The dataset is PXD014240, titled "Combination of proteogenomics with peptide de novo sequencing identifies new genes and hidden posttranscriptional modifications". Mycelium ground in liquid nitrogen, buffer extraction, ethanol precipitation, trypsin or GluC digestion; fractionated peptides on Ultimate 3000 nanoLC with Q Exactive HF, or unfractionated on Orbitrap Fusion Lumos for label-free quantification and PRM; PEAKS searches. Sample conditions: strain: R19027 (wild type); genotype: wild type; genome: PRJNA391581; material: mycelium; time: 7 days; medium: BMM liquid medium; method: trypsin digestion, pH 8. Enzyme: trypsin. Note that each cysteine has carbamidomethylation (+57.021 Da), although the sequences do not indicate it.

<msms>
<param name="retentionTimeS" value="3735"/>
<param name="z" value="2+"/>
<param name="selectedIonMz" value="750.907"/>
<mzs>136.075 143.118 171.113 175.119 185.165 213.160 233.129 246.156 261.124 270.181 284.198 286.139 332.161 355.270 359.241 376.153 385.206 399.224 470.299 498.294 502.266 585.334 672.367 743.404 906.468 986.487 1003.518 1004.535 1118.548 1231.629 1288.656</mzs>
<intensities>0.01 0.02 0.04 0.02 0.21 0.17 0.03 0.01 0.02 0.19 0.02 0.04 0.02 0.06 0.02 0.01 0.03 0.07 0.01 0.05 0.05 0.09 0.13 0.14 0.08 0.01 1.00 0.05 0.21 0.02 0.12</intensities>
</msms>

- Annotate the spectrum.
  175.119 y1, 246.156 y2, 359.241 y3, 585.334 y5, 672.367 y6, 743.404 y7, 906.468 y8, 1003.518 y9, 502.266 y9++, 1118.548 y10, 1231.629 y11, 1288.656 y12, 213.160 b2, 270.181 b3, 498.294 b5, 986.487 y9-NH3, 185.165 a2, 470.299 a5, 143.118 int(LG-CO), 171.113 int(LG), 233.129 int(PY-CO), 261.124 int(PY), 284.198 int(LGL), 286.139 int(GLD), 332.161 int(PYA), 376.153 int(DPY), 399.224 int(LGLD), 136.075 immonium Y

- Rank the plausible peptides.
  VLGLDPYASPEIAR - secure, 99%

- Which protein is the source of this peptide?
  D-3-phosphoglycerate dehydrogenase (SMACR_03452, A0A8S8ZXM4), residues 216 to 229.

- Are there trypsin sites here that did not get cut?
  No missed cleavages.

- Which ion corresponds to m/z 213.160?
  m/z 213.160, ion b2, the first 2 residues (VL), charge 1+.

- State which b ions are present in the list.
  b2, b3 and b5.